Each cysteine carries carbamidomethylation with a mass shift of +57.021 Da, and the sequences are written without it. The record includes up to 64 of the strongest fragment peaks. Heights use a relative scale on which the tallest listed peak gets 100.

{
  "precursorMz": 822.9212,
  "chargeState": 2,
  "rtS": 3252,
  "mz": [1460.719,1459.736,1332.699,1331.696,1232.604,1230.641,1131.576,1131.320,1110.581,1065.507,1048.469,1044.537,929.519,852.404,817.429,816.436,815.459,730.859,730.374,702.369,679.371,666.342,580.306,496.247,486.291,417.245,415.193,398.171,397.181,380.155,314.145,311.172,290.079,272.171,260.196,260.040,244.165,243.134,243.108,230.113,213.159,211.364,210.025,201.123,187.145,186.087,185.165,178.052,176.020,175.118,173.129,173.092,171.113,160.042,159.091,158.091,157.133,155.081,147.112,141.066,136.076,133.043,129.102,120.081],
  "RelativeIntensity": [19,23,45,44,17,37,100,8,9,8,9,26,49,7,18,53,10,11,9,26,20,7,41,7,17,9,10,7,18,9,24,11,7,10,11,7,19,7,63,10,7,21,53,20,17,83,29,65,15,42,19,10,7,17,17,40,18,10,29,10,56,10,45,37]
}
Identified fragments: 175.118: y1+ +R; 417.245: y3+ +LE; 580.306: y4+ +Y; 679.371: y5+ +V; 816.436: y6+ +H; 929.519: y7+ +I; 1044.537: y8+ +D; 1131.576: y9+ +S; 1230.641: y10+ +V; 1331.696: y11+ +T; 666.342: y11++; 1459.736: y13+ +GA; 730.374: y13++; 186.087: b2+ +NA; 243.108: b3+ +G; 314.145: b4+ +A; 415.193: b5+ +T; 397.181: b5-H2O+; 398.171: b5-NH3+; 496.247: b6-H2O+; 158.091: a2+; 155.081: int. AT-H2O; 173.092: int. AT; 173.129: int. TV-CO; 201.123: int. TV; 230.113: int. GAT; 243.134: int. LE; 136.076: imm Y; 1332.699: y11+ 13C
Possible identities:
1. NAGATVSDIHVYLER: very strong
Modified residues: none; Elemental formula: C71H113N21O24; Theoretical neutral mass: 1643.8267 Da; Share of listed intensity explained: 59%; Backbone bonds with an ion: 12 of 14

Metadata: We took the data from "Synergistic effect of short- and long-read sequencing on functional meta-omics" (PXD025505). Experimental condition: organism: human gut metagenome; material: feces; clinical group: healthy; extract: protein fraction from sequential DNA/RNA/protein extraction, in-gel tryptic digest. Proteolysis was carried out with trypsin. Acquired on Q Exactive HF.